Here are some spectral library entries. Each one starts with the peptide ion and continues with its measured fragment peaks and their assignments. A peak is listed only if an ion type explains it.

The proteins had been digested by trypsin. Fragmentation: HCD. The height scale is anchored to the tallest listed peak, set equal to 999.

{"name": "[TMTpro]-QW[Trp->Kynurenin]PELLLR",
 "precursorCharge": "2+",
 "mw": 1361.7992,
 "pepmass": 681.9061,
 "mz_values": [112.087,158.093,175.119,271.177,288.203,305.215,340.187,401.286,433.274,514.372,566.355,623.348,723.440,740.467,849.442,913.515,930.540,962.529,1075.609],
 "intensity_values": [94,152,999,126,85,384,135,102,282,384,70,254,95,331,232,529,160,173,85],
 "label": ["imm(R-NH3)","y1-NH3+","y1+","y2-NH3+","y2+","intact tag","internal-PEL","y3+","b1+","y4+","internal-PELLL","b2+","y6-NH3+","y6+","b4+","y7-NH3+","y7+","b5+","b6+"]}
P(correct): 0.90